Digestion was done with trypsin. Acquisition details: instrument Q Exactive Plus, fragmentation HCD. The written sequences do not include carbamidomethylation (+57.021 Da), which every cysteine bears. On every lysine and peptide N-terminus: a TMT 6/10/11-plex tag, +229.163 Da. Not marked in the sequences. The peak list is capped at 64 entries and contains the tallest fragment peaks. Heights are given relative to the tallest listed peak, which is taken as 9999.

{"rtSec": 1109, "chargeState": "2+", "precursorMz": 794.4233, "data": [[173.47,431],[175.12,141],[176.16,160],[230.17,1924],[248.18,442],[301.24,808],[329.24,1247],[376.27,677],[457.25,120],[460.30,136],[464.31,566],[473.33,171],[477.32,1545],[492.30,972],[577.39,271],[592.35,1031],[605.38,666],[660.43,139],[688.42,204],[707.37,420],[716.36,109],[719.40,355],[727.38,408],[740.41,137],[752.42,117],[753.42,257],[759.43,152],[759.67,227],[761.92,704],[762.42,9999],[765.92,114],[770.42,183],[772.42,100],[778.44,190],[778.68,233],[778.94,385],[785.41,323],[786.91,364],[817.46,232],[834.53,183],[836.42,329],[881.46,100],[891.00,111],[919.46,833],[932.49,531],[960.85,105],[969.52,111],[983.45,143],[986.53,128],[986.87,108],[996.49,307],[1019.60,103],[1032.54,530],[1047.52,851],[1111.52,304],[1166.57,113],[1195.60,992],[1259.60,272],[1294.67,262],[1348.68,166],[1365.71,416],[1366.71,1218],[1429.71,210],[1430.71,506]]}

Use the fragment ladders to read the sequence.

Neutral precursor mass: 1586.832 Da, from m/z 794.4233 at charge 2+.

y series read C-terminus first; origin at water plus a proton (19.018):
y1 376.27: +357.25 = K(+229.16)
y2 477.32: +101.05 = T
y3 592.35: +115.03 = D
y4 707.37: +115.02 = a mass that would fit D
y5 836.42: +129.05 = E
y6 983.45: +147.03 = M(+15.99)
y8 1259.60: +276.15 = a gap that fits L/I + Y (order open)
The gap from the last y ion to the whole peptide (MH+) is 328.24, which corresponds to V with the terminal +229.16

b ions, from the N-terminus, starting at a proton (1.007):
b1 329.24: +328.23 = V with the terminal +229.16
b2 492.30: +163.06 = Y
b3 605.38: +113.08 = L/I
b4 752.42: +147.04 = M(+15.99)
b5 881.46: +129.04 = E
b6 996.49: +115.03 = a mass that would fit D
b7 1111.52: +115.03 = D
Difference between MH+ less water and the last b ion: 458.31 = a gap that fits K(+229.16) + T (order open)

What the steps support is VYLM(+15.99)E[115.03 Da]DTK; they leave the rest open. Mass does not tell L from I, so L stands for either.

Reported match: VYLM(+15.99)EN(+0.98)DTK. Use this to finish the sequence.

115.03 = N(+0.98) (calculated 115.027)
Total: 1586.827 Da calculated, 1586.832 Da from the precursor.

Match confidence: almost certain
Identified fragments:
ion	m/z
parent-CH4SO^2	762.42
cleaved tag	230.17
y2	477.32
b1	329.24
y3	592.35
y8-CH4SO	1195.60
b2	492.30
b7-CH4SO	1047.52
y6-CH4SO	919.46
a1	301.24
y1	376.27
b3	605.38
a2	464.31
b6-CH4SO	932.49
y7-CH4SO	1032.54
y4	707.37
y5	836.42
parent-H2O^2	785.41
b6	996.49
b7	1111.52
y8	1259.60
a3	577.39
b5-CH4SO	817.46
b4-CH4SO	688.42
y6	983.45
y2-NH3	460.30
b4	752.42
b5	881.46